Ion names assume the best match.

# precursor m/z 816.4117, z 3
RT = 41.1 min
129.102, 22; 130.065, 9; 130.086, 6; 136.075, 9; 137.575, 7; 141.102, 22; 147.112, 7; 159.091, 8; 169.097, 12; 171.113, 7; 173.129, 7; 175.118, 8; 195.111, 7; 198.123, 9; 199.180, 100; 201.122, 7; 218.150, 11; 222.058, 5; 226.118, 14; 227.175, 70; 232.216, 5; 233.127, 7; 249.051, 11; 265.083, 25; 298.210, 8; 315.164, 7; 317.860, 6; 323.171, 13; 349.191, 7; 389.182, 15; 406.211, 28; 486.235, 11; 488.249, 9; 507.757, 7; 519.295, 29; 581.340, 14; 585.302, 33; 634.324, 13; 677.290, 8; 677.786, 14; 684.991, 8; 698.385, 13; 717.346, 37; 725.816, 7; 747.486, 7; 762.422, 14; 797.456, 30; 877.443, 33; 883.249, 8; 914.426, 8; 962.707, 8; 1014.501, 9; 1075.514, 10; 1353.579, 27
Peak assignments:
mz,ion
147.112,y1
218.150,y2
349.191,y3
406.211,y4
519.295,y5
634.324,y6
762.422,y7
877.443,y8
1014.501,y9
507.757,y9^2
1353.579,y12
677.290,y12^2
914.426,y16^2
1075.514,y19^2
717.346,y19^3
227.175,b2
298.210,b3
129.102,y1-H2O
130.086,y1-NH3
201.122,y2-NH3
389.182,y4-NH3
199.180,a2
141.102,internal-AP-CO
169.097,internal-AP
171.113,internal-LG
195.111,internal-PP
198.123,internal-PQ-CO
226.118,internal-PQ
323.171,internal-PPQ
486.235,internal-PPQY
488.249,internal-PQYV
585.302,internal-PPQYV
698.385,internal-PPQYVI
136.075,imm Y
Likeliest peptide: LIAPPQYVIVTSC[Trioxidation]HDKDLGMAK
Probability correct: 85%
Modified residues: trioxidation on C13
Bond coverage: 13 of 21
Organism: Plasmodium falciparum
Precursor neutral mass: 2446.213 Da

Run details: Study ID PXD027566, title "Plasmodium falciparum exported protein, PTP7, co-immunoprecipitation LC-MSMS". Derived from Plasmodium falciparum 3D7. Sample details: material: infected red blood cells, mid-trophozoite stage; genotype: PTP7-GFP endogenous tag; treatment: GFP-Trap pull-down of PTP7-GFP; time: mid-trophozoite stage; medium: RPMI 1640 with human serum and AlbuMAX II, human red blood cells; extract: co-immunoprecipitation eluate (GFP-Trap). The protease here was trypsin. Acquired on Q Exactive HF.